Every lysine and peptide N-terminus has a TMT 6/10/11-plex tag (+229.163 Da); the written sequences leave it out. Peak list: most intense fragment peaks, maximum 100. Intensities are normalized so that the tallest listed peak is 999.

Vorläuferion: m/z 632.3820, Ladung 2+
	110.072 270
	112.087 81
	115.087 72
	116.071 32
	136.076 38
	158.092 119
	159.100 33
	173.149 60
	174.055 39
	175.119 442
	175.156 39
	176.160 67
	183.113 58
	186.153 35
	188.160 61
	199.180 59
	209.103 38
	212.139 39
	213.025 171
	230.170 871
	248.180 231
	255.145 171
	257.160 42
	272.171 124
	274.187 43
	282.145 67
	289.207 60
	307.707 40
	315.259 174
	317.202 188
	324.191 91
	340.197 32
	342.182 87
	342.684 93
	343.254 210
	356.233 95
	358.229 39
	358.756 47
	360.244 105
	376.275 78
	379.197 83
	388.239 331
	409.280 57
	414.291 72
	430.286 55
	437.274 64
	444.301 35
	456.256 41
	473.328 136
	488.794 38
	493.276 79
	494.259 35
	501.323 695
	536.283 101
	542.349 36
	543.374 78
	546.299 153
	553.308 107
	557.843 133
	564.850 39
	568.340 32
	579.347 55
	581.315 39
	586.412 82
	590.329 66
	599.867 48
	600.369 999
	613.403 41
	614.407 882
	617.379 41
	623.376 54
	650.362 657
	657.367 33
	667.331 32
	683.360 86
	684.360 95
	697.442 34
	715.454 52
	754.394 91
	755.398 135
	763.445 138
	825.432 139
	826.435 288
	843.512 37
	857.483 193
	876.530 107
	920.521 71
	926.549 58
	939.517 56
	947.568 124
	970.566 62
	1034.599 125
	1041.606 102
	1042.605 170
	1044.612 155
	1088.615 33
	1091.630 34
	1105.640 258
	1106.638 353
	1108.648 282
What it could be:
1. SALLPPPSPR 99%
Modified residues: only the fixed ones | Chemical formula: C55[13C]4H99N14[15N]O15 | Mass error: -4.4 ppm | Bonds covered: 8 of 9 | Protein: non-specific serine/threonine protein kinase (SPEG, A0A3Q2LQW8) | Protein positions: 303-312 | Precursor neutral mass: 1262.749 Da | Stretches of unproven order: P7-S8
Ion assignments:
Imm-R-NH3	112.087
y1-NH3	158.092
y1	175.119
cleaved tag	230.170
y2-NH3	255.145
y2	272.171
internal PPS	282.145
a1	289.207
b1	317.202
a2	360.244
internal PPPS	379.197
b2	388.239
y4	456.256
a3	473.328
b3	501.323
y5-NH3	536.283
y5	553.308
a4	586.412
b4	614.407
p-H2O++	623.376
y6	650.362
y7	763.445
y8	876.530
y9	947.568

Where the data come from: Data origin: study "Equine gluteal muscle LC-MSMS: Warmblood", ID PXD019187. The sample comes from Equus caballus. Recorded for this sample: strain: Warmblood; material: gluteus medius muscle; mixed groups: myofibrillar myopathy and control horses in one TMT10 set; extract: RIPA buffer protein extract, tryptic peptides. Peptides were produced with trypsin as the protease. MS used: Q Exactive HF.